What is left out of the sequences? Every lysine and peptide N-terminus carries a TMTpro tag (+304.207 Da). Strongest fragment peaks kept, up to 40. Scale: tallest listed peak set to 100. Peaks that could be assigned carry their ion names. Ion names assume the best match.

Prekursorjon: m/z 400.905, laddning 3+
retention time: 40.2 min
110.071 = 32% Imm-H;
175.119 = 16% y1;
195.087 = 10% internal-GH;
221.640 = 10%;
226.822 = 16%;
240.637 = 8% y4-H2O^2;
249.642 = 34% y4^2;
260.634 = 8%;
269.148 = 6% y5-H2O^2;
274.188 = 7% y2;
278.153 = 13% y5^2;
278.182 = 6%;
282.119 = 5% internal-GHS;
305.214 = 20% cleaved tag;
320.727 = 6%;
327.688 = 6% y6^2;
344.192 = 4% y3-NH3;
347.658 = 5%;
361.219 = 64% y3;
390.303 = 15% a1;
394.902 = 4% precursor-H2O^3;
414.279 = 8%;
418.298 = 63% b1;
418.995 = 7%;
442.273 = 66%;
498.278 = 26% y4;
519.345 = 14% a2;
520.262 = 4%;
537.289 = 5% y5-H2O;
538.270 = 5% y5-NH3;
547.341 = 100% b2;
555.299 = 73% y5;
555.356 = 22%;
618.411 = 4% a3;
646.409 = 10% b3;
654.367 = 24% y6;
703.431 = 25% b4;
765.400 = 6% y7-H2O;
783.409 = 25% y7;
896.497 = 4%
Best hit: LEVGHSVR
ID confidence: 99%
Modified residues: only the fixed ones | Monoisotopic mass: 1199.6947 Da | Cleavages seen: 7 of 7 | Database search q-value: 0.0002 | Measured neutral mass: 1199.693 Da | Stretches of unproven order: none

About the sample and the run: Digestion: trypsin. Mass spectrometer: Orbitrap Fusion Lumos.